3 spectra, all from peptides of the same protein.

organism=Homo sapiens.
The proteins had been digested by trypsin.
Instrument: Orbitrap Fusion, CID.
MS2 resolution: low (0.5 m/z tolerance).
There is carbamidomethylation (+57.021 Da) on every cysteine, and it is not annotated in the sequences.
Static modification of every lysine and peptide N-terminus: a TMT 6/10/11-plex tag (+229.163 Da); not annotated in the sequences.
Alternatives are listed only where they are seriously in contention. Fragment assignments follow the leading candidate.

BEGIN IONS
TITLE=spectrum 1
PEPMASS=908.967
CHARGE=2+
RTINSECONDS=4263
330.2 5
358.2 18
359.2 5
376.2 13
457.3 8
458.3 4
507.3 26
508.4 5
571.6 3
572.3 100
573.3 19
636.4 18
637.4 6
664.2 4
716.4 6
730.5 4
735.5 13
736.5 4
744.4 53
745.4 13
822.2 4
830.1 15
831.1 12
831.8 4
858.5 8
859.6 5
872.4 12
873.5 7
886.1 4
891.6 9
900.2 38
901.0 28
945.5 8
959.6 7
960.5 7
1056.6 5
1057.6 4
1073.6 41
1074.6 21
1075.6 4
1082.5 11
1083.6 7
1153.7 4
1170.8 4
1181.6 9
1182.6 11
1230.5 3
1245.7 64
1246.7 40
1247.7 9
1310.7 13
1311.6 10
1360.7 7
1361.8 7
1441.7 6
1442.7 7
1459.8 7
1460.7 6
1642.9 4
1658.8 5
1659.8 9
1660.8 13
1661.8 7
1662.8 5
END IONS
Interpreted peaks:
y1 +K	376.2
y2 +M	507.3
y3 +E	636.4
y4 +V	735.5
y5 +H	872.4
y6 +S	959.6
y7 +N	1073.6
y9 +GD	1245.7
y10 +D	1360.7
y11 +V	1459.8
y11²⁺	730.5
b1 +Q	358.2
b2 +V	457.3
b3 +D	572.3
b5 +GD	744.4
b6 +N	858.5
b7 +S	945.5
b8 +H	1082.5
b9 +V	1181.6
b10 +E	1310.7
y7-NH3	1056.6
y11-NH3	1442.7
a1	330.2
a5	716.4
a9	1153.7
p-H2O²⁺	900.2
y2 isotope	508.4
b3 isotope	573.3
y3 isotope	637.4
y4 isotope	736.5
b5 isotope	745.4
b6 isotope	859.6
y5 isotope	873.5
y7-NH3 isotope	1057.6
y7 isotope	1074.6
b8 isotope	1083.6
y9 isotope	1246.7
b10 isotope	1311.6
y11 isotope	1460.7
Peptide call: QVDGDNSHVEMK
Confidence: very strong

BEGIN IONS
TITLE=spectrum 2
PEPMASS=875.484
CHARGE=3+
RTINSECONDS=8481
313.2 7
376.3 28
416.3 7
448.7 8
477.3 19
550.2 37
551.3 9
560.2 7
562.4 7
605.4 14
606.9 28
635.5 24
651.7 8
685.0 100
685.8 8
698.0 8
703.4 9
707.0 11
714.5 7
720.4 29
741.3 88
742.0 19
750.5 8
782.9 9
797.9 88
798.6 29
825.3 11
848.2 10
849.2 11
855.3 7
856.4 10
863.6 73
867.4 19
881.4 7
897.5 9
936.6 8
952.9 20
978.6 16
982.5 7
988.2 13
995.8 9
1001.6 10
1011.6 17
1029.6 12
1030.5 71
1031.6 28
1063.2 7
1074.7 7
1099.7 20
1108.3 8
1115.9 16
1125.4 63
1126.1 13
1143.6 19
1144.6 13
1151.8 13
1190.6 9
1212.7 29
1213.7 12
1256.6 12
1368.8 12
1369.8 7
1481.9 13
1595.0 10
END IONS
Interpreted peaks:
y1 +K	376.3
y2 +T	477.3
y3 +Q	605.4
y4 +D	720.4
y5 +M[Oxidation]	867.4
y6 +Y	1030.5
y7 +I	1143.6
y8 +L	1256.6
y10²⁺ +GV	707.0
y13²⁺ +NAI	856.4
b5	714.5
b9	1099.7
b9²⁺	550.2
b10 +I	1212.7
b10²⁺	606.9
b11²⁺ +G	635.5
b12 +V	1368.8
b12²⁺	685.0
b13 +L	1481.9
b13²⁺	741.3
b14 +I	1595.0
b14²⁺	797.9
b16²⁺ +YM[Oxidation]	952.9
b18²⁺ +DQ	1074.7
b19²⁺ +T	1125.4
y4-NH3	703.4
y10-H2O²⁺	698.0
b7-NH3	897.5
b17-H2O²⁺	1001.6
y16-H2O²⁺ or b8-NH3	1011.6
y6 isotope	1031.6
y7 isotope	1144.6
b10 isotope	1213.7
b12 isotope	1369.8
Peptide call: VANAESLNAIGVLIYM[Oxidation]DQTK
Confidence: very strong

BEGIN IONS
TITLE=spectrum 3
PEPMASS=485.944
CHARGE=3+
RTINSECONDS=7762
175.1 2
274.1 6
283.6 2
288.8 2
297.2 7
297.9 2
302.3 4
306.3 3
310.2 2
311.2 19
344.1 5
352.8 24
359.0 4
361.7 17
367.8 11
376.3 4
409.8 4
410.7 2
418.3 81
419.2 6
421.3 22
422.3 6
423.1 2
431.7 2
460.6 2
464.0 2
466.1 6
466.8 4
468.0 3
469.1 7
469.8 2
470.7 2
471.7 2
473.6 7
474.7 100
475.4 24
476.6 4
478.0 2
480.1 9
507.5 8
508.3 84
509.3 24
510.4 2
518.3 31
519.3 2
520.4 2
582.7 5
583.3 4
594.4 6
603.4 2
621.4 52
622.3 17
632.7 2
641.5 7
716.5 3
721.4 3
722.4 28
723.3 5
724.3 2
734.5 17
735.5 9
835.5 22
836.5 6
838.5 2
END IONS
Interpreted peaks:
y1 +R	175.1
y2 +V	274.1
y3 +F	421.3
y4 +S	508.3
y5 +L	621.4
y5²⁺	311.2
y6 +L	734.5
y6²⁺	367.8
y7²⁺ +Q	431.7
y8²⁺ +S	475.4
b3 +YNS	594.4
b4 +Q	722.4
b5 +L	835.5
b5²⁺	418.3
b6²⁺ +L	474.7
b7²⁺ +S	518.3
b9²⁺ +FV	641.5
y5-H2O	603.4
y6-H2O	716.5
p-H2O³⁺	480.1
y3 isotope	422.3
y4 isotope	509.3
y5 isotope	622.3
b4 isotope	723.3
y6 isotope	735.5
b5 isotope	836.5
Peptide call: YNSQLLSFVR
Confidence: very strong

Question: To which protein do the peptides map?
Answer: Transferrin receptor protein 1 (TFRC, P02786).

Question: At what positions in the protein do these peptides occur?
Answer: QVDGDNSHVEMK (28-39), VANAESLNAIGVLIYMDQTK (268-287), YNSQLLSFVR (614-623).

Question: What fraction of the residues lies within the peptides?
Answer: Coverage: 42 of 760 residues, 6%.